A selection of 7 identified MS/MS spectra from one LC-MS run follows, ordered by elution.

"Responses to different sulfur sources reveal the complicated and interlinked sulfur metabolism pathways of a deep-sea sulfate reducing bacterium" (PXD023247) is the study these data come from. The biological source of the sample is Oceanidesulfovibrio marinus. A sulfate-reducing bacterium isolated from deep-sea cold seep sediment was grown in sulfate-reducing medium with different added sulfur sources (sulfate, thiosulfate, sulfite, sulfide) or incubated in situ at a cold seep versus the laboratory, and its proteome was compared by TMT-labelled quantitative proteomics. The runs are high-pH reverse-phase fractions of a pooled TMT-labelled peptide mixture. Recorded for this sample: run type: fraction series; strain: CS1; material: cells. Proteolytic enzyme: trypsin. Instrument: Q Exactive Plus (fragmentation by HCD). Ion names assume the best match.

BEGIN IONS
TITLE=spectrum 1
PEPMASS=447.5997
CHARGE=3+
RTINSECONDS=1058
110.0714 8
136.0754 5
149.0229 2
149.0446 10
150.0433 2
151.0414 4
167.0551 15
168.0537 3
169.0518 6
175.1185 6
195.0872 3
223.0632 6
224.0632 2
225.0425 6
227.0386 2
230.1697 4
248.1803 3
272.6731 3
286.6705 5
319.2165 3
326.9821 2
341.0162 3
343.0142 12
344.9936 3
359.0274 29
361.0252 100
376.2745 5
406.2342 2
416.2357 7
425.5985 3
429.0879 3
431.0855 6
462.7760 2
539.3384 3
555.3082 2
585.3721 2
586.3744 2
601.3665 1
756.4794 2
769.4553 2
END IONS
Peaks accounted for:
- y1, 175.1185
- y5, 601.3665
- y7, 769.4553
- b3(2+), 286.6705
- b6(2+), 406.2342
- b7(2+), 462.7760
- b3-NH3, 555.3082
- tag ion, 230.1697
Rank 1: (tmt)-RGEPAAIIER
Probability correct: 90%
Explained intensity: 9%
Bond coverage: 5 of 9
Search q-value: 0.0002
Measured neutral mass: 1339.777 Da
Order not shown by the fragments: R1-E3, P4-A5, I8-E9

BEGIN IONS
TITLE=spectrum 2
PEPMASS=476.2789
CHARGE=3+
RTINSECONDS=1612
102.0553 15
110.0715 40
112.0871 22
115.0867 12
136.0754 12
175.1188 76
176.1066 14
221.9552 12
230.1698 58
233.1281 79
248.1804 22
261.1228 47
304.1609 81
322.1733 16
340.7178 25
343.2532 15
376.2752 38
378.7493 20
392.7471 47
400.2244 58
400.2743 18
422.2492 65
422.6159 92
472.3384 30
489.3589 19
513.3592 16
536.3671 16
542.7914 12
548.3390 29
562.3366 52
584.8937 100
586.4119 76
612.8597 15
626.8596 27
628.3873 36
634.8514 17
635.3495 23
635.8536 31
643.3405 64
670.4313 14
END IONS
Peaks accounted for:
- y1, 175.1188
- y2, 304.1609
- y5, 643.3405
- y5(2+), 322.1733
- y6(2+), 400.2244
- y9(2+), 542.7914
- b1, 343.2532
- b2, 400.2743
- b3, 513.3592
- b4, 628.3873
- b5(2+), 392.7471
- b8(2+), 562.3366
- b9(2+), 626.8596
- Imm-E, 102.0553
- Imm-R-NH3, 112.0871
- tag ion, 230.1698
Rank 1: (tmt)-LGLDRPLEER
Probability correct: 99%
Explained intensity: 42%
Bond coverage: 7 of 9
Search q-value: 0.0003
Measured neutral mass: 1425.815 Da
Order not shown by the fragments: P6-E8

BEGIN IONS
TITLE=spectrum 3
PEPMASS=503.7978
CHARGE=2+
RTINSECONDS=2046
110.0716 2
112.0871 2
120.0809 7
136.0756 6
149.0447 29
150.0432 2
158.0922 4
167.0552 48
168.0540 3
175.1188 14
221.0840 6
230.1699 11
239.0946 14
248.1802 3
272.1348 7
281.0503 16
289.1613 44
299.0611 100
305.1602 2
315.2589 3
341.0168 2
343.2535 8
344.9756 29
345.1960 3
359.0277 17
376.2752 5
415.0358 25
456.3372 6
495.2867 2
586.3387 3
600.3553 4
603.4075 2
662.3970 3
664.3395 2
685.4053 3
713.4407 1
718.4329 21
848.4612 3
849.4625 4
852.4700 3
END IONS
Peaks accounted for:
- y1, 175.1188
- y6, 662.3970
- b1, 345.1960
- b4, 586.3387
- b5, 685.4053
- y1-NH3, 158.0922
- y2-NH3, 305.1602
- p-NH3(2+), 495.2867
- Imm-R-NH3, 112.0871
- Imm-F, 120.0809
- tag ion, 230.1699
Rank 1: (tmt)-DIGAVFR
Probability correct: 90%
Explained intensity: 12%
Bond coverage: 4 of 6
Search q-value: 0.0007
Measured neutral mass: 1005.581 Da
Order not shown by the fragments: I2-A4

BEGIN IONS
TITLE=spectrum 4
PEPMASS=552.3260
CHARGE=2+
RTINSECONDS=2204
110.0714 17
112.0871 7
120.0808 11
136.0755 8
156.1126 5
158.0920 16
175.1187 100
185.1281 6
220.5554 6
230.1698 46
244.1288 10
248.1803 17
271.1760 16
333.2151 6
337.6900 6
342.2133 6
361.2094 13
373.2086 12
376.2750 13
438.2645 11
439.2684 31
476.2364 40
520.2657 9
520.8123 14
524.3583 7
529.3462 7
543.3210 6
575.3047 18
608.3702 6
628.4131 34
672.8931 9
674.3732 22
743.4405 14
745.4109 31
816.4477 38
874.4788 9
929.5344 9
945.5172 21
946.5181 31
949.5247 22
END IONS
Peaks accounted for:
- y1, 175.1187
- y5, 529.3462
- y6, 628.4131
- y7, 743.4405
- b1, 361.2094
- b2, 476.2364
- b3, 575.3047
- b4, 674.3732
- b5, 745.4109
- b6, 816.4477
- b7, 929.5344
- y1-NH3, 158.0920
- y2-NH3, 271.1760
- y3-NH3, 342.2133
- a1, 333.2151
- p-H2O(2+), 543.3210
- internal AI, 185.1281
- Imm-R-NH3, 112.0871
- tag ion, 230.1698
Rank 1: (tmt)-MDVVAAIR
Probability correct: 99%
Explained intensity: 61%
Bond coverage: 7 of 7
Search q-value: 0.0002
Measured neutral mass: 1102.637 Da
Order not shown by the fragments: none

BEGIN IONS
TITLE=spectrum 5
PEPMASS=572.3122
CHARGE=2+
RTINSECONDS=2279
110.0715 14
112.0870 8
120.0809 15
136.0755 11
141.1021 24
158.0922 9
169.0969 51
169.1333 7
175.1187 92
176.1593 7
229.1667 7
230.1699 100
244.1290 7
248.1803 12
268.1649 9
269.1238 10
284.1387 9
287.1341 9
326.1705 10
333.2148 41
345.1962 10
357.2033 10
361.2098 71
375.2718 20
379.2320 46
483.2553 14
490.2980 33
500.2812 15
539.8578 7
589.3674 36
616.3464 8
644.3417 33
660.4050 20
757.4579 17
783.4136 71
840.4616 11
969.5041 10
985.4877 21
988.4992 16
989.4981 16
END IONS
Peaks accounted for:
- y1, 175.1187
- y4, 500.2812
- y6, 783.4136
- b1, 361.2098
- b3, 644.3417
- b5, 840.4616
- b6, 969.5041
- y1-NH3, 158.0922
- y2-NH3, 287.1341
- y4-NH3, 483.2553
- a1, 333.2148
- a3, 616.3464
- internal PW, 284.1387
- internal PVE, 326.1705
- Imm-R-NH3, 112.0870
- tag ion, 230.1699
Rank 1: (tmt)-MPWPVER
Probability correct: 98%
Explained intensity: 55%
Bond coverage: 4 of 6
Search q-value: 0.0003
Measured neutral mass: 1142.610 Da
Order not shown by the fragments: P2-W3, P4-V5

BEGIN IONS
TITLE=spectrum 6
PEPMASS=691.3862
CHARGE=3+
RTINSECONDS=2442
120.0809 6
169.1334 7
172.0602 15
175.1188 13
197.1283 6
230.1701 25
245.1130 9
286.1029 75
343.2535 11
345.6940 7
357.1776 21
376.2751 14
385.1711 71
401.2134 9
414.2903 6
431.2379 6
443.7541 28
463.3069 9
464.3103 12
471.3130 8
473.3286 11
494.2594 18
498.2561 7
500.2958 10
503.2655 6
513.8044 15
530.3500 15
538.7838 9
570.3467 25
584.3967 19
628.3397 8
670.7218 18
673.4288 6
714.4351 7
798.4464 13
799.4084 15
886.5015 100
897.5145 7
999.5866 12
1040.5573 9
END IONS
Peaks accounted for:
- y1, 175.1188
- y3, 401.2134
- y6, 628.3397
- y8, 798.4464
- y9, 897.5145
- b6, 714.4351
- tag ion, 230.1701
Rank 1: (tmt)-AALTGAM(ox)SGAVVGLGGIPER
Probability correct: 90%
Explained intensity: 12%
Bond coverage: 6 of 19
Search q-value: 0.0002
Measured neutral mass: 2071.137 Da
Order not shown by the fragments: A1-A6, M7-V11, G13-L14, G15-I17, P18-E19
Likely co-fragmented peptide: (tmt)-IAGIPPEVMAR [z=2] - b2 414.2903, b3 471.3130, b4 584.3967, y7 799.4084, y10 1040.5573

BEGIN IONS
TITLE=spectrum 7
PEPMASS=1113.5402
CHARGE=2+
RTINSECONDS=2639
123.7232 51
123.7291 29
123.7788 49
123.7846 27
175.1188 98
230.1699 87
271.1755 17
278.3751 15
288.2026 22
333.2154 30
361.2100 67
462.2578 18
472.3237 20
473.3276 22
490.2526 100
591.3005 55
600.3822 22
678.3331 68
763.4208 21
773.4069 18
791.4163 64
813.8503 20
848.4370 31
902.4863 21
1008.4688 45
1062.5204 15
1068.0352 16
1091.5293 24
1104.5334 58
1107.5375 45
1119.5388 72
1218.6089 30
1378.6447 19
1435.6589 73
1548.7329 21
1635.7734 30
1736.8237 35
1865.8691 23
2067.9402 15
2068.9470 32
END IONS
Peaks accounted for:
- y1, 175.1188
- y2, 288.2026
- y4, 472.3237
- y6, 600.3822
- y9, 902.4863
- y10, 1062.5204
- y11, 1119.5388
- y12, 1218.6089
- y13, 1378.6447
- y14, 1435.6589
- y15, 1548.7329
- y16, 1635.7734
- y17, 1736.8237
- y18, 1865.8691
- b1, 361.2100
- b2, 490.2526
- b3, 591.3005
- b4, 678.3331
- b5, 791.4163
- b6, 848.4370
- b7, 1008.4688
- b8, 1107.5375
- y2-NH3, 271.1755
- b5-H2O, 773.4069
- a1, 333.2154
- a2, 462.2578
- a5, 763.4208
- p-H2O(2+), 1104.5334
- tag ion, 230.1699
Rank 1: (tmt)-METSLGC(cam)VGC(cam)GNMGAAILR
Probability correct: 99%
Explained intensity: 80%
Bond coverage: 14 of 18
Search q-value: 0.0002
Measured neutral mass: 2225.066 Da
Order not shown by the fragments: G11-M13, G14-A15, A16-I17